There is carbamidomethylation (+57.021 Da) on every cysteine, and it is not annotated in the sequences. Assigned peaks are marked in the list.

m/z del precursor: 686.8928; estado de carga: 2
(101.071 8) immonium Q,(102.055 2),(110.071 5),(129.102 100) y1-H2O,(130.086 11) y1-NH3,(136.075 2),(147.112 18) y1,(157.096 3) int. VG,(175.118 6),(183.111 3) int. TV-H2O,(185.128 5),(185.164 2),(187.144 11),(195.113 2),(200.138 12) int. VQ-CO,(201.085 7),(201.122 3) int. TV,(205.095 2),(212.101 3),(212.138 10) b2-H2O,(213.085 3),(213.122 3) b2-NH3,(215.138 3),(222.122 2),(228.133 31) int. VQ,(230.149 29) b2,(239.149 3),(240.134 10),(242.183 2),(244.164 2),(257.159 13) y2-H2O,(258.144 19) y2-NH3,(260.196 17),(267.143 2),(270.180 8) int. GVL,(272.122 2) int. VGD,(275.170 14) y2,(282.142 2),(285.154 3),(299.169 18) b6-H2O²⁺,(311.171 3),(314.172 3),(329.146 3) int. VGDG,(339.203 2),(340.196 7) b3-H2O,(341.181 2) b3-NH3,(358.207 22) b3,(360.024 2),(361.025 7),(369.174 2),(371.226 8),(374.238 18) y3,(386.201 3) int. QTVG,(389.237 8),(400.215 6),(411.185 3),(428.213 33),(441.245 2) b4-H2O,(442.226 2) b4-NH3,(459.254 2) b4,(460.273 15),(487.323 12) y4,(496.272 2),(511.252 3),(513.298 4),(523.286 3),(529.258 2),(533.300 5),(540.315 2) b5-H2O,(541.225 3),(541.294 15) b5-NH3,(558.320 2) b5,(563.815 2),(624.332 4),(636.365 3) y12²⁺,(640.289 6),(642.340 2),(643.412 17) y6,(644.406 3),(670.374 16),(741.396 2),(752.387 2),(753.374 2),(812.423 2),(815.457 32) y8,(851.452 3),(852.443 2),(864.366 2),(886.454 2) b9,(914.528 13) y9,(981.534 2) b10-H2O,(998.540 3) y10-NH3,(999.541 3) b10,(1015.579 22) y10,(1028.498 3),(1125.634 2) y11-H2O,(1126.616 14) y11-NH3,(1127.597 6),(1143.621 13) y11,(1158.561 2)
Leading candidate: TKQTVGDGVLVQK (prob. 99%)
Modified residues: none; Molecular formula: C59H105N17O20; Precursor error: -0.8 ppm; Matched intensity: 66%; Bond coverage: 10 of 12; Protein's organism: Mytilus edulis; Neutral mass: 1371.771 Da

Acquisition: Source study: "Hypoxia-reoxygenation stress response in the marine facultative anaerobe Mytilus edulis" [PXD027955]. Derived from Mytilus edulis. Recorded for this sample: material: digestive gland mitochondria; extract: phosphoprotein enrichment; treatment: hypoxia-reoxygenation (10 min anoxia, 15 min reoxygenation). Digestion was done with trypsin. Instrument of acquisition: Q Exactive.